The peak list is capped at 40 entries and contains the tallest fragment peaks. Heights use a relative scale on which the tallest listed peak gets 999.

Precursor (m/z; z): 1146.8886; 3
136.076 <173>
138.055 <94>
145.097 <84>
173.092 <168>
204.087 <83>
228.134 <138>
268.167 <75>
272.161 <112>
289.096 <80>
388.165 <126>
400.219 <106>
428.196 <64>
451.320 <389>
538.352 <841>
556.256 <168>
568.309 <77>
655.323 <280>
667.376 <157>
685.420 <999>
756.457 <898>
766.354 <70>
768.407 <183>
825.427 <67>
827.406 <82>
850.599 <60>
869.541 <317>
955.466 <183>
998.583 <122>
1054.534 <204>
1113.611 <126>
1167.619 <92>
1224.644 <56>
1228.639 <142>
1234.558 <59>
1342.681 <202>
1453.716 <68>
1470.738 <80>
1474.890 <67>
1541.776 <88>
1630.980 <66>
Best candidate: TAVQPAVC(+57.02)QVIGMYDYTAQNDDELAFSK(+304.21)
Confidence: almost certain
PTMs: carbamidomethylation on C8 and a TMTpro tag on K28
Monoisotopic mass: 3437.6444 Da
Mass error: -0.1 ppm
Cleavages seen: 21 of 27
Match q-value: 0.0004
Stretches of unproven order: T1-A2, P5-A6, M13-T17
Matched peaks:
m/z 685.420: y3
m/z 756.457: y4
m/z 538.352: y2
m/z 451.320: y1
m/z 869.541: y5
m/z 655.323: int. PAVC(+57.02)QV
m/z 1054.534: b10
m/z 1342.681: y9
m/z 955.466: b9
m/z 136.076: imm. Y
m/z 173.092: b2
m/z 556.256: int. PAVC(+57.02)Q
m/z 667.376: b7
m/z 1228.639: y8
m/z 228.134: int. VQ
m/z 1113.611: y7
m/z 388.165: int. VC(+57.02)Q
m/z 998.583: y6
m/z 272.161: b3
m/z 400.219: b4
m/z 1167.619: b11
m/z 1541.776: y11
m/z 145.097: a2
m/z 827.406: b8
m/z 289.096: int. C(+57.02)Q
m/z 1470.738: y10
m/z 568.309: b6
m/z 268.167: int. PAV
m/z 1453.716: y10-NH3
m/z 428.196: int. PAVC(+57.02)
m/z 1224.644: b12

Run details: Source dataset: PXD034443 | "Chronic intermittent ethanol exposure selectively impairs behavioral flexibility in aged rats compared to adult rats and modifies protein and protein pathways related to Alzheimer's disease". Sampled organism(s): Rattus norvegicus. Experimental condition: material: hippocampus; time: young adult (8 weeks old at start); tmt mix: ethanol gavage and water gavage rats; fraction: 17. The protease here was trypsin. Which instrument? Q Exactive HF.